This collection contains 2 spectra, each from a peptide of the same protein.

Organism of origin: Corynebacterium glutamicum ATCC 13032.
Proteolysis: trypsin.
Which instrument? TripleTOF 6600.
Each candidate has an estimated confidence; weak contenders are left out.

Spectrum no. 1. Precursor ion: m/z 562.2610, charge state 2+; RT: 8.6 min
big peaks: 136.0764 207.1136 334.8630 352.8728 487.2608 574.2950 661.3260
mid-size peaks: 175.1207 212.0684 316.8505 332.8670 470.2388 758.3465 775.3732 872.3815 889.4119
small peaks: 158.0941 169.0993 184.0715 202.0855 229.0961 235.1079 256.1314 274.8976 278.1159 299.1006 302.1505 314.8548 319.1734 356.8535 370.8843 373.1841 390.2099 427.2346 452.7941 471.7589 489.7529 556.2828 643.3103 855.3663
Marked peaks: 175.12 is y1 +R; 319.17 is y3 +SG; 390.21 is y4 +A; 487.26 is y5 +P; 574.30 is y6 +S; 661.33 is y7 +S; 775.37 is y8 +N; 889.41 is y9 +N; 235.11 is b2 +AY; 158.09 is y1-NH3; 373.18 is y4-NH3; 470.24 is y5-NH3; 556.28 is y6-H2O; 643.31 is y7-H2O; 758.35 is y8-NH3; 872.38 is y9-NH3; 207.11 is a2; 169.10 is internal PA; 256.13 is internal SPA; 278.12 is internal YN; 136.08 is imm(Y)
Putative IDs:
1) AYNNSSPASGR, 99%

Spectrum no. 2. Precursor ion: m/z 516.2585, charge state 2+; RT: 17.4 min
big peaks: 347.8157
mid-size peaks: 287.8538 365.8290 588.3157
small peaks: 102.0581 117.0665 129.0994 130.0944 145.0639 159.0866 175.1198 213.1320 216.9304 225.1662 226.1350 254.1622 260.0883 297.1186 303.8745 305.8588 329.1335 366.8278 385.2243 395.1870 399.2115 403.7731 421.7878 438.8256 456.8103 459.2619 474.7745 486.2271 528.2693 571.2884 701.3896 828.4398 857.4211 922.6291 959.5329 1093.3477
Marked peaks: 175.12 is y1 +R; 459.26 is y4 +GQV; 588.32 is y5 +E; 701.39 is y6 +I; 260.09 is b3 +SGD; 385.22 is y3-NH3; 571.29 is y5-NH3; 117.07 is a2
Putative IDs:
1) SGDAIEGQVR, 99%

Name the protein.
Transcription termination factor Rho (rho, Q8NR58).

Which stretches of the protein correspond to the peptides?
SGDAIEGQVR (416-425), AYNNSSPASGR (603-613).

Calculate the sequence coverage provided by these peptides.
Coverage by residue: 21 of 762 (3%).